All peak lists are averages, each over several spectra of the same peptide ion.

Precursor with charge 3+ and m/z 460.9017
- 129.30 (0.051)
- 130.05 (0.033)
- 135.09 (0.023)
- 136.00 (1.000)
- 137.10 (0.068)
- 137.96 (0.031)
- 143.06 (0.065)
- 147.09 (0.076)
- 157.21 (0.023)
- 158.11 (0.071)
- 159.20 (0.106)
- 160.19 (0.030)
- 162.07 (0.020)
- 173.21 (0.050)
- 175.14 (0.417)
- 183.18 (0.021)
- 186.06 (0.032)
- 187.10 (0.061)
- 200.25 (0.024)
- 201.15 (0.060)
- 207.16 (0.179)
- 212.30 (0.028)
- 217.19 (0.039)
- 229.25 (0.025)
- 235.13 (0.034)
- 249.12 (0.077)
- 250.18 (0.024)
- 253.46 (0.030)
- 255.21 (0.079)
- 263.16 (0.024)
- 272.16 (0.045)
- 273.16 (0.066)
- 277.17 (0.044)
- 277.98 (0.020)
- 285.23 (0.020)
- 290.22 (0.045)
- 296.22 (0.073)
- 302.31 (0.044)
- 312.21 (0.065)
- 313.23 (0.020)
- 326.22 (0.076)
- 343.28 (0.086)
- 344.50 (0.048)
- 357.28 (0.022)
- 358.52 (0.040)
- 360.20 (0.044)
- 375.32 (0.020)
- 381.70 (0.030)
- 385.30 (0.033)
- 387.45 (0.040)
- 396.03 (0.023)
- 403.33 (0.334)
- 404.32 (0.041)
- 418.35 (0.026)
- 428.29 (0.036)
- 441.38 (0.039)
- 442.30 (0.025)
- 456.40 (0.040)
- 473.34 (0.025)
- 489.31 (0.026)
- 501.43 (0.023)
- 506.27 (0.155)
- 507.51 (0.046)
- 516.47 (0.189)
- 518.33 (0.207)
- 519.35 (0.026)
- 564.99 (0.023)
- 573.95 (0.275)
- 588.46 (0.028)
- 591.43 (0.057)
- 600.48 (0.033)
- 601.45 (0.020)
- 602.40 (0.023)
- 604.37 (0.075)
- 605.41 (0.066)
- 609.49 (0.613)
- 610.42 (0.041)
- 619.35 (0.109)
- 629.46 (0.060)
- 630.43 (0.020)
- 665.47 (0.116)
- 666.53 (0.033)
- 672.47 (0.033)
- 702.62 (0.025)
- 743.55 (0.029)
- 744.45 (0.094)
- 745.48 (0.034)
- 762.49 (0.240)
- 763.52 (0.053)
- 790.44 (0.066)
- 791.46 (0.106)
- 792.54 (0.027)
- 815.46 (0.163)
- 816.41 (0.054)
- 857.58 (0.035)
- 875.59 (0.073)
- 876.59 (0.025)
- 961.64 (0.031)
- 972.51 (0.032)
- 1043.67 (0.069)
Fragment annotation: 136.00 is immonium Y | 157.21 is y1-18 | 175.14 is y1 | 207.16 is a2 | 217.19 is b2-18 | 235.13 is b2 | 290.22 is y2 | 385.30 is y3-18 | 403.33 is y3 | 404.32 is y3 iso1 | 506.27 is b4 | 516.47 is y8^2 | 518.33 is y4 | 519.35 is y4 iso1 | 573.95 is y9^2 | 609.49 is y10^2 | 619.35 is b5 | 665.47 is y5 | 666.53 is y5 iso1 | 744.45 is y6-18 | 762.49 is y6 | 763.52 is y6 iso1 | 875.59 is y7 | 876.59 is y7 iso1
Candidate peptides:
1. YADRLPFDLDR | 99%
Formula: C62H93N17O19
Monoisotopic mass: 1379.6834 Da
Matched intensity: 56%
Residues whose order the peaks leave open: none

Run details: The specimen is from Zea mays. The experiment used HCD for fragmentation. Fragment tolerance: 0.5 m/z.